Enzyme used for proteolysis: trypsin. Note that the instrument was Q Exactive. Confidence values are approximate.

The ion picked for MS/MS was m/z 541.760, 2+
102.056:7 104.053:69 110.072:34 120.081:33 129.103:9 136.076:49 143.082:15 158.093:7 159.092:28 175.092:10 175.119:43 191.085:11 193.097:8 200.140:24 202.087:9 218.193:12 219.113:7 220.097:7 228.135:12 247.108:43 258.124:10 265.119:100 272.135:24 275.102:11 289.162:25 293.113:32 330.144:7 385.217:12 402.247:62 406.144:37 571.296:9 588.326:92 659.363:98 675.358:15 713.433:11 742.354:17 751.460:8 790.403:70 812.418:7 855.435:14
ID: EYMAWLNR (99%)
PTMs: none
Matched intensity: 75%
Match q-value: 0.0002
Neutral mass: 1081.505 Da
Residues whose order the peaks leave open: E1-Y2
Ion assignments: a(1) (102.056); imm(M) (104.053); imm(Y) (136.076); y(1)-NH3 (158.093); imm(W) (159.092); y(1) (175.119); int. LN-CO (200.140); int. LN (228.135); int. AW (258.124); a(2) (265.119); y(2)-NH3 (272.135); b(2)-H2O (275.102); y(2) (289.162); b(2) (293.113); y(3)-NH3 (385.217); y(3) (402.247); b(3)-H2O (406.144); y(4)-NH3 (571.296); y(4) (588.326); y(5) (659.363); y(6) (790.403)